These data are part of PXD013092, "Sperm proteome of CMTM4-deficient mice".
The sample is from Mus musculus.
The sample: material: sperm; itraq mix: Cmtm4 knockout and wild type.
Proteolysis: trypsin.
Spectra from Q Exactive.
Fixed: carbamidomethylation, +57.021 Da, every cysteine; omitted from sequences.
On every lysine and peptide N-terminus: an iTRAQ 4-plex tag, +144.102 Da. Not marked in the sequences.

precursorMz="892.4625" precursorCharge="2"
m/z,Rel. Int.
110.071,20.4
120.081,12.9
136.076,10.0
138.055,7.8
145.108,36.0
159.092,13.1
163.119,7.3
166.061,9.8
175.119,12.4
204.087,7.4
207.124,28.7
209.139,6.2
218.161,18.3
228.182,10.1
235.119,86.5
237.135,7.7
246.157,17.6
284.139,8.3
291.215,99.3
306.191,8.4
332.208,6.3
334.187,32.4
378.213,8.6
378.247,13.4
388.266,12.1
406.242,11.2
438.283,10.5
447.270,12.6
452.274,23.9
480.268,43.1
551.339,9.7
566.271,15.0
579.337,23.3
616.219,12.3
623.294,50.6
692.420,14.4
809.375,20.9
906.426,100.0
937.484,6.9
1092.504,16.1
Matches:
1. TPHVLWPWGCDK (very high, 99%)
Molecular formula: C78[13C]6H122N20[15N]2O19S; Theoretical neutral mass: 1782.9119 Da; Cleavages seen: 10 of 11; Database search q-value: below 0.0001; Precursor neutral mass: 1782.910 Da
Fragment annotation:
291.215: y1
406.242: y2
566.271: y3
623.294: y4
809.375: y5
906.426: y6
1092.504: y7
246.157: b1
480.268: b3
579.337: b4
692.420: b5
218.161: a1
452.274: a3
551.339: a4
207.124: internal-PH-CO
209.139: internal-HV-CO
235.119: internal-PH
237.135: internal-HV
284.139: internal-WP
334.187: internal-PHV
447.270: internal-PHVL
616.219: internal-PWGCD
110.071: imm H
159.092: imm W
145.108: intact tag